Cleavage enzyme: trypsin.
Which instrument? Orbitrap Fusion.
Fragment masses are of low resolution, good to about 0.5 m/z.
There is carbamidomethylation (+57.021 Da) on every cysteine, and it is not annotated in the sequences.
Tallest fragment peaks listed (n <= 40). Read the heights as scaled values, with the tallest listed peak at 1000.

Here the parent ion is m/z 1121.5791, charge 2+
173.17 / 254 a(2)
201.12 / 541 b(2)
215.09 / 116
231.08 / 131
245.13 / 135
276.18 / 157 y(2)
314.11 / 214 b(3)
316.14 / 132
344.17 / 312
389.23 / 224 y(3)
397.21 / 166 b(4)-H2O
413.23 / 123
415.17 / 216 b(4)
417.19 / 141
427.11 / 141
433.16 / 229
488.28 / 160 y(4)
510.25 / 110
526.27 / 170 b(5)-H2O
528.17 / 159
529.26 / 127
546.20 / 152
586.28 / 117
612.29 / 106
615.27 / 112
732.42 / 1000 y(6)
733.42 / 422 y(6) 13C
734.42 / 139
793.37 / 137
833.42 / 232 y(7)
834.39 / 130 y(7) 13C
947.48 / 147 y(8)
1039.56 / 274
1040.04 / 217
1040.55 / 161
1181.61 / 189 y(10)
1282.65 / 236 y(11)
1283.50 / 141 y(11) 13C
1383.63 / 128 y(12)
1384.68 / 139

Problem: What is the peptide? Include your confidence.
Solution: TVLTESDLTTSFNTPFVLEK
Reliability: confident, 99%

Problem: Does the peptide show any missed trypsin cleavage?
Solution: No missed cleavages.

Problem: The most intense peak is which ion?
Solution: m/z 732.42 = y(6); the last 6 residues (PFVLEK), charge 1+.

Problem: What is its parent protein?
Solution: DUF2993 domain-containing protein (Tery_4285, Q10WU3), residues 107 to 126.

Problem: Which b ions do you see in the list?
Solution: b2, b3 and b4.